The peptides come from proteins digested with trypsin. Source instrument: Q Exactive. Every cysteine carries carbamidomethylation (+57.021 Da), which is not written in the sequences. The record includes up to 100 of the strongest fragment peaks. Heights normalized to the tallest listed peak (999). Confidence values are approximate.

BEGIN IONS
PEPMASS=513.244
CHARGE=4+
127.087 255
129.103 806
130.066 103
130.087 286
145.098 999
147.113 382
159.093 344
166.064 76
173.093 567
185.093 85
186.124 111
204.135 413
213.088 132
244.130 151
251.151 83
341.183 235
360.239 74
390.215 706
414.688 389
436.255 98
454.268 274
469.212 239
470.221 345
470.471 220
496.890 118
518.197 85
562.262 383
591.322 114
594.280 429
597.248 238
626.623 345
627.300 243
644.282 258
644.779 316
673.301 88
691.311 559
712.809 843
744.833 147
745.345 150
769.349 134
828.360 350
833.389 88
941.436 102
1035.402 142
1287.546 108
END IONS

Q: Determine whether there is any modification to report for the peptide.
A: Negative.

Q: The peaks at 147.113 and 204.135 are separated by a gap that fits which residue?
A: With a residue mass of 57.021, glycine (G) matches the gap of 57.022.

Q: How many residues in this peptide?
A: Length: 18 residues.

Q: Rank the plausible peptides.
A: ATPDKIHGCELHEGDWGK
Estimated probability: 99%
Also possible: n/a

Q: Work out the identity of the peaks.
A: 145.098 (a_2), 712.809 (y_12^2), 129.103 (y_1-H2O), 390.215 (y_3), 173.093 (b_2), 691.311 (y_6), 594.280 (y_15^3), 204.135 (y_2), 414.688 (y_7^2), 562.262 (y_5), 147.113 (y_1), 828.360 (y_7), 470.221 (y_16^4), 626.623 (y_16^3), 159.093 (immonium W), 644.779 (y_11^2+i), 130.087 (y_1-NH3), 454.268 (internal PDKI), 644.282 (y_11^2), 341.183 (internal PDK), 470.471 (y_16^4+i), 244.130 (internal DK), 769.349 (y_13^2), 213.088 (internal PD), 186.124 (y_2-H2O), 1287.546 (y_11), 941.436 (y_8), 673.301 (y_6-H2O), 833.389 (y_14^2), 185.093 (internal PD-CO), 251.151 (internal IH)